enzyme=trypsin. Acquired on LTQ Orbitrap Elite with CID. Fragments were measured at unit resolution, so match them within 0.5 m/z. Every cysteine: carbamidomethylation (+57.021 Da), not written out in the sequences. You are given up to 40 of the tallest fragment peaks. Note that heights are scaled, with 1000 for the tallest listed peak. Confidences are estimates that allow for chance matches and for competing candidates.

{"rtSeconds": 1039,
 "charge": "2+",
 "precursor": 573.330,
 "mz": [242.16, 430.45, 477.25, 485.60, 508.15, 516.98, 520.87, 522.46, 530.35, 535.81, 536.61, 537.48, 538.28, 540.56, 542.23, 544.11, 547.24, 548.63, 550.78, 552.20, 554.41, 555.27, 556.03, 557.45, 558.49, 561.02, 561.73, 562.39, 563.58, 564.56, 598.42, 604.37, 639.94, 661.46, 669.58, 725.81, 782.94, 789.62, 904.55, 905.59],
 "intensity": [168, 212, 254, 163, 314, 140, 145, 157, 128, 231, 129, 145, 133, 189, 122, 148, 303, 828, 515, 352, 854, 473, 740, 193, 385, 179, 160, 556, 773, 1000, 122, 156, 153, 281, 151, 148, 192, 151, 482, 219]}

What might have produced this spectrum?
LQDKLATTQK (confident, 99%)

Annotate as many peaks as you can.
242.16 (b2), 477.25 (y4), 516.98 (y9²⁺), 530.35 (y5-H2O), 564.56 (parent-H2O²⁺), 598.42 (b5), 661.46 (y6), 669.58 (b6), 789.62 (y7), 904.55 (y8), 905.59 (y8 iso1)

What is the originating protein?
Mitoregulin (Mtln, Q8BT35), residues 42 to 51.